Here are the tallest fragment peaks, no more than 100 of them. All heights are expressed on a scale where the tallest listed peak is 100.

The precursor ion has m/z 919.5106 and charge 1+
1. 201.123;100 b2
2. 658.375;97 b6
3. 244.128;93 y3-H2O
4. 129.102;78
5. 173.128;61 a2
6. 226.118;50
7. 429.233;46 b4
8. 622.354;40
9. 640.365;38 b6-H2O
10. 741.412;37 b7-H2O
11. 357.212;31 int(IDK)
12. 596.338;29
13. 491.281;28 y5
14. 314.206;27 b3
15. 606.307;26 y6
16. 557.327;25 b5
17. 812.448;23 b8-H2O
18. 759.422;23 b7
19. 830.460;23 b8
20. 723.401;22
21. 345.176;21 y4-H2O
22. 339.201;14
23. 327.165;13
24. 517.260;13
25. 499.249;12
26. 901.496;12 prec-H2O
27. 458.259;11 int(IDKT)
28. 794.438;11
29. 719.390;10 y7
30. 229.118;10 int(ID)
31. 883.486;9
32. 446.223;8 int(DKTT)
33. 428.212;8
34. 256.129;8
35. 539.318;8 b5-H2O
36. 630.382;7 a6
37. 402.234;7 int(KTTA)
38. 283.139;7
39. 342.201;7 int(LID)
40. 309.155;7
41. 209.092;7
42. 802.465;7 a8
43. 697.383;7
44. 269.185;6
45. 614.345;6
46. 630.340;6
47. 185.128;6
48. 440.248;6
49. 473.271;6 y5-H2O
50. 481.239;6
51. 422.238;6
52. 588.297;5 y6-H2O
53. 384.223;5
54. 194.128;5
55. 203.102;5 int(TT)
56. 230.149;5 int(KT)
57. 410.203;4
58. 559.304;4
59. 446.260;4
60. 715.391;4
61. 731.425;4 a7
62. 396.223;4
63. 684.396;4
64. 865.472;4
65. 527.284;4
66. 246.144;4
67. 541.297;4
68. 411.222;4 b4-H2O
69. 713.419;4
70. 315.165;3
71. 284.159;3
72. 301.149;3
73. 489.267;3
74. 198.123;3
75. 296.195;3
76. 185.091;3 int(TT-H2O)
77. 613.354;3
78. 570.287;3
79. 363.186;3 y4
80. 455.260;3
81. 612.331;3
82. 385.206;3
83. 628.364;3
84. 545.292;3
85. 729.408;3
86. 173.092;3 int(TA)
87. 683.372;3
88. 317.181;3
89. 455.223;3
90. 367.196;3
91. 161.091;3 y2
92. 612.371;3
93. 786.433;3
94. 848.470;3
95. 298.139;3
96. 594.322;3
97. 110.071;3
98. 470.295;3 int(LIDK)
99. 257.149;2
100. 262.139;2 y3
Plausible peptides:
1. SLIDKTTAA (very high)
PTMs: none
Molecular formula: C39H70N10O15
Calculated mass: 918.5022 Da
Explained intensity: 62%
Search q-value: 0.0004
Protein match: U1 small nuclear ribonucleoprotein C (SNRPC, P09234)
Observed mass: 918.503 Da

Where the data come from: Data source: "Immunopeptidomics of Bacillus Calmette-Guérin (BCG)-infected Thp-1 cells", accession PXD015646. PMA-differentiated THP-1 cells infected with BCG-GFP; lysis, immunoprecipitation with W6/32 (HLA class I), acid elution, RP-HPLC cleanup into two pooled fractions (odd/even); nanoLC-MS/MS on Orbitrap Fusion Lumos, HCD, searched with no enzyme specificity. Conditions of this sample: organism: Homo sapiens infected with Mycobacterium bovis BCG; strain: THP-1; material: macrophage-like cells (PMA-differentiated); treatment: infection with BCG-GFP; extract: HLA class I-bound peptides (W6/32 immunoprecipitation); fraction: pooled odd HPLC fractions. These peptides were analyzed without prior protease digestion. MS used: Orbitrap Fusion Lumos.